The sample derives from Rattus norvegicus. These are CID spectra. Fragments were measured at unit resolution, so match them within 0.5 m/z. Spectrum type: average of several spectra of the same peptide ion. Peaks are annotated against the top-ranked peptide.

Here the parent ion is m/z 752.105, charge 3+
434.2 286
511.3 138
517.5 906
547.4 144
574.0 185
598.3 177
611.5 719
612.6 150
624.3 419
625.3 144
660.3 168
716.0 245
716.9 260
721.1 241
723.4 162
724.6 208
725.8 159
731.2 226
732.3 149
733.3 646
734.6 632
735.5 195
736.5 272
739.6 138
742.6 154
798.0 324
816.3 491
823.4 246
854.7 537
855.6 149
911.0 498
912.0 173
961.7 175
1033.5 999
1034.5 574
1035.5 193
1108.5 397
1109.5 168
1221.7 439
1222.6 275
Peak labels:
y8: 1033.5
y8^2: 517.5
b12^2: 611.5
y8 isotope: 1034.5
b16^2: 854.7
b17^2: 911.0
y13^2: 816.3
b12: 1221.7
b7: 624.3
b11: 1108.5
b15^2: 798.0
y3: 434.2
b12 isotope: 1222.6
b14^2: 716.9
y6: 823.4
y9^2: 574.0
b18^2: 961.7
y5: 660.3
b11 isotope: 1109.5
b7 isotope: 625.3
b6: 511.3
Peptide candidates:
1) VGIAGLISPWNLPLYLLTWK (strong, 90%)
Mods: none | Theoretical neutral mass: 2253.2925 Da | Share of listed intensity explained: 65% | Order taken from the database: V1-L6, S8-N11, P13-L14, W19-K20